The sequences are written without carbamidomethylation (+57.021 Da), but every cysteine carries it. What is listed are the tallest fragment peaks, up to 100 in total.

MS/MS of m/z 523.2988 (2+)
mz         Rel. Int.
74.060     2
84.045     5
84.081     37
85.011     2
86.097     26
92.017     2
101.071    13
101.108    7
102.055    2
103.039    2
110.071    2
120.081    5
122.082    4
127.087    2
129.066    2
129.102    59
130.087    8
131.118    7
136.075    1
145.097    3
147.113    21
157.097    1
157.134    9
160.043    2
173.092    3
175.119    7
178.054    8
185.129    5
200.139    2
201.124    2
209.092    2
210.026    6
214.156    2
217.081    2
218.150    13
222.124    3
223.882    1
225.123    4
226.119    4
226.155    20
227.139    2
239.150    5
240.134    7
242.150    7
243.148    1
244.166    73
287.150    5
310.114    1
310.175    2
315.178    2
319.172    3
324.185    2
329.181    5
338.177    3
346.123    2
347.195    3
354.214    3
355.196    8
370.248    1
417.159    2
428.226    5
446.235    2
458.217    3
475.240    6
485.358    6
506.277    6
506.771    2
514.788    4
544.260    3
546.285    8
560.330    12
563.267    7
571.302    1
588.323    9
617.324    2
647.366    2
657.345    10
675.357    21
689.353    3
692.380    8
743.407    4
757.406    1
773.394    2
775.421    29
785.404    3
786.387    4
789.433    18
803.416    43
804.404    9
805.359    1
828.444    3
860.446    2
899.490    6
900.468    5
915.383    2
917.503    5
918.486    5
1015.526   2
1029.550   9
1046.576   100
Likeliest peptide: KQLLSEEAK (0.99)
Mods: none
Chemical formula: C45H80N12O16
Theoretical neutral mass: 1044.5815 Da
Backbone bonds with an ion: 7 of 8
Organism: Saccharomyces cerevisiae
Observed mass: 1044.583 Da
Explained peaks: 147.113: y1+; 218.150: y2+; 347.195: y3+; 563.267: y5+; 789.433: y7+; 917.503: y8+; 370.248: b3+; 828.444: b7+; 899.490: b8+; 129.102: y1-H2O+; 130.087: y1-NH3+; 200.139: y2-H2O+; 201.124: y2-NH3+; 329.181: y3-H2O+; 458.217: y4-H2O+; 900.468: y8-NH3+; 239.150: b2-H2O+; 240.134: b2-NH3+; 101.108: a1+; 514.788: parent-NH3++; 84.045: imm(E-H2O); 84.081: imm(K-NH3); 86.097: imm(L/I); 101.071: imm(Q); 102.055: imm(E)

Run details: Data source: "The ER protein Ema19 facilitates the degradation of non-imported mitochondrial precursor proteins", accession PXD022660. Organisms in this study: Chlamydomonas reinhardtii and Saccharomyces cerevisiae. Experimental condition: material: cell lysate; medium: full medium with 2% glucose; extract: GFP-Trap co-immunoprecipitation, on-bead tryptic digest. The sample was digested using trypsin. MS instrument: Q Exactive HF. The software merged each recognised isotope cluster into one peak at charge 1.